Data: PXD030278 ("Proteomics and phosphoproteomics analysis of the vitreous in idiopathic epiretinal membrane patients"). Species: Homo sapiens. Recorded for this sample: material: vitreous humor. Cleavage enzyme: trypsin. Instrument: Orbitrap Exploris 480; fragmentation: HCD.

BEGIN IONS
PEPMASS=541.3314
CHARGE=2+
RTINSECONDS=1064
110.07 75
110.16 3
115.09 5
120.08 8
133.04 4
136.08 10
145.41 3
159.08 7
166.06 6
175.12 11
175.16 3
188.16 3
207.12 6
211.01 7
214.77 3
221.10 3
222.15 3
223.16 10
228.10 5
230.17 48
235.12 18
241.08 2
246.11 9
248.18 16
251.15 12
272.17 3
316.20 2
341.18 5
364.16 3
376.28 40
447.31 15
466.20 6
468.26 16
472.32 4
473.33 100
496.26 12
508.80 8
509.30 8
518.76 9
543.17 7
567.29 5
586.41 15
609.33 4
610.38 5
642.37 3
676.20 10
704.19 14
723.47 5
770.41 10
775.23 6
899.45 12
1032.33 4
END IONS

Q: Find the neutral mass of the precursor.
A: By the relation M = (m/z − 1.00728) × 2, M is 1080.648 Da.

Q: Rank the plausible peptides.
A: SASLHLPK(tmt)
Confidence in the match: almost certain

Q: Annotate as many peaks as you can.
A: 110.07: immonium H, 159.08: b2, 223.16: internal-LH-CO, 228.10: b3-H2O, 230.17: cleaved tag, 246.11: b3, 251.15: internal-LH, 341.18: b4-H2O, 376.28: y1, 468.26: a5, 473.33: y2, 496.26: b5, 586.41: y3, 609.33: b6, 723.47: y4

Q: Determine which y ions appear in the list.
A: y1, y2, y3 and y4.